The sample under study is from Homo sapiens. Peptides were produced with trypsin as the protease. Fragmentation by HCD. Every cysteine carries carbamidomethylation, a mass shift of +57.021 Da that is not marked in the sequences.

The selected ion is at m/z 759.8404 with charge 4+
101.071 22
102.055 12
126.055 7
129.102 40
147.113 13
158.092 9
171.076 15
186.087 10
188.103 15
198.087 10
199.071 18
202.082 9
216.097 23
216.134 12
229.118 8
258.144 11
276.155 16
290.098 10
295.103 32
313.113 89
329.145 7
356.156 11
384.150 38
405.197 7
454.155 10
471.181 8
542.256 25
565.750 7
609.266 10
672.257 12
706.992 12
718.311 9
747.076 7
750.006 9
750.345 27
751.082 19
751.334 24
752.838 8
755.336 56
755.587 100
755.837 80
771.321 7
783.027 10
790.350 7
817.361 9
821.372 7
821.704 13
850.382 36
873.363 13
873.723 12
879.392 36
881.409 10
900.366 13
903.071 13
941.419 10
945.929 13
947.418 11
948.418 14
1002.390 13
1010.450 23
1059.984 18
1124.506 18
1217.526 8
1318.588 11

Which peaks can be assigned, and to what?
147.113 y1 +K
276.155 y2 +E
405.197 y3 +E
542.256 y4 +H
329.145 y5^2 +D
873.363 y7 +DT
1002.390 y8 +E
565.750 y9^2 +K
1217.526 y10 +S
609.266 y10^2
752.838 y13^2 +TSV
881.409 y15^2 +KE
945.929 y16^2 +E
1010.450 y17^2 +E
1059.984 y18^2 +V
706.992 y18^3
1124.506 y19^2 +E
750.006 y19^3
783.027 y20^3 +V
821.372 y21^3 +D
850.382 y22^3 +S
1318.588 y23^2 +S
879.392 y23^3
903.071 y24^3 +A
216.097 b2 +QS
817.361 b15^2
129.102 y1-H2O
258.144 y2-H2O
198.087 b2-H2O
199.071 b2-NH3
313.113 b3-NH3
384.150 b4-NH3
471.181 b5-NH3
672.257 b7-H2O
771.321 b8-H2O
900.366 b9-H2O
101.071 a1
188.103 a2
755.336 precursor-H2O^4
755.587 precursor-NH3^4
158.092 internal NA-CO
186.087 internal NA
202.082 internal SN
216.134 internal SK
229.118 internal VE
290.098 internal SSD
102.055 E immonium
755.837 precursor-NH3^4 isotope
821.704 y21^3 isotope

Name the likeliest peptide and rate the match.
* QSNASSDVEVEEKETSVSKEDTDHEEK	99%

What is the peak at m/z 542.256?
The ion y4 gives the peak at m/z 542.256; it corresponds to the last 4 residues (HEEK), charge 1+.